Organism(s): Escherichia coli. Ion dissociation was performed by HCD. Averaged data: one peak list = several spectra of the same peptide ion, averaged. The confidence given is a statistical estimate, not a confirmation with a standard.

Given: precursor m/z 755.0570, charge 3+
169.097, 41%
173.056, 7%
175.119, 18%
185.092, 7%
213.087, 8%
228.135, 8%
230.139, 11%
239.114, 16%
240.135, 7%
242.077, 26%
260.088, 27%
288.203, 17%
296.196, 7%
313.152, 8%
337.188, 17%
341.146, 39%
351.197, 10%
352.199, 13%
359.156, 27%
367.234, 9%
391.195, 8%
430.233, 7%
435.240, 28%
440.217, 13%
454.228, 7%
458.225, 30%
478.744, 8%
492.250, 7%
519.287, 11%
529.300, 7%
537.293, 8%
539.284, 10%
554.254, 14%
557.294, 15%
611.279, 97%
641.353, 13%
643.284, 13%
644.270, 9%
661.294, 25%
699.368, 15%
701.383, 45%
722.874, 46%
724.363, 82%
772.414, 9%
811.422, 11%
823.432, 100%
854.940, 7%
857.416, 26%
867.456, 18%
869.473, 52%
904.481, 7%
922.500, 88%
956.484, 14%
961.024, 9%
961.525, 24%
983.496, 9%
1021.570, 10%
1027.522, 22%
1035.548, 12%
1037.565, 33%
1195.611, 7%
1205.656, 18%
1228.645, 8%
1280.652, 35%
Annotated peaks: 175.119 = y1 +R, 391.195 = y3 +TD, 554.254 = y4 +Y, 611.279 = y5 +G, 724.363 = y6 +L, 823.432 = y7 +V, 922.500 = y8 +V, 1021.570 = y9 +V, 1280.652 = y12 +DGS, 867.456 = y16 2+, 904.481 = y8-H2O, 242.077 = internal DGS-H2O, 260.088 = internal DGS, 359.156 = internal DGSV, 440.217 = internal NLDP
Candidates, best first:
- SQLSNLDPKDGSVVVLGYTDR: 0.99
Modifications: none
Molecular formula: C97H159N27O35
Theoretical neutral mass: 2262.1492 Da
Matched intensity: 42%
Bonds covered: 10 of 20
Protein match: Outer membrane protein A (ompA, P0A910)
Organism: Escherichia coli